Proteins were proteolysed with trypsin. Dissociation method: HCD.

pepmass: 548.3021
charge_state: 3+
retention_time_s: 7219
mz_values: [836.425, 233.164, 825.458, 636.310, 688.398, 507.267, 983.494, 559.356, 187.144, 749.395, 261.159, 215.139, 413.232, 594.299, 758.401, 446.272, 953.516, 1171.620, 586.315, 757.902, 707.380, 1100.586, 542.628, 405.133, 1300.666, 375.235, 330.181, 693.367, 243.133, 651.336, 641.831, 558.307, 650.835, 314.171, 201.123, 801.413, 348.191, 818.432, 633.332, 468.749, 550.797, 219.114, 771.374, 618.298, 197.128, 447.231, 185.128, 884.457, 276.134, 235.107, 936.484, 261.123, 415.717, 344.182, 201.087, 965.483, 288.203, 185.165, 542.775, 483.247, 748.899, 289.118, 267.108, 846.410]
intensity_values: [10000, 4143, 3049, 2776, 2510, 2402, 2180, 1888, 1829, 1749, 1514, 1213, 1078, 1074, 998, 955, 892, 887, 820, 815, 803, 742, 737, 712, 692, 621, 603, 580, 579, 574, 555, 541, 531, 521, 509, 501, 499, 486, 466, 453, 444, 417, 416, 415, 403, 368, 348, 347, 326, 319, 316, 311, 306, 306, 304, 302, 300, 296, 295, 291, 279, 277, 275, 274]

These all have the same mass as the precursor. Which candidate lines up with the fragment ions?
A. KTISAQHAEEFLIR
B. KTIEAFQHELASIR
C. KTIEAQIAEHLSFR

B, KTIEAFQHELASIR. Looking at matched b and y ions, we get 5 for A, 17 for B and 9 for C.

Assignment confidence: 0.99
Marked peaks:
y_7 825.46
y_6 688.40
y_5 559.36
y_13-NH3^2+ 749.40
y_7^2+ 413.23
y_13^2+ isotope 758.40
y_4 446.27
y_8 953.52
y_10 1171.62
y_10^2+ 586.32
y_13^2+ 757.90
y_12^2+ 707.38
y_9 1100.59
precursor-NH3^3+ 542.63
y_11 1300.67
y_3 375.24
y_11^2+ isotope 651.34
y_11-H2O^2+ 641.83
y_11^2+ 650.84
int. IEA 314.17
b_7-NH3 801.41
y_8-NH3^2+ 468.75
y_9^2+ 550.80
y_8-NH3 936.48
int. TIE 344.18
y_2 288.20
b_9^2+ 542.78
y_13-H2O^2+ 748.90
Apparently also in the isolation window: IFSIEGFQR/2 at m/z 548.79, with b_2 261.16, b_3 348.19, y_4 507.27, y_5 636.31, y_7 836.43, y_8 983.49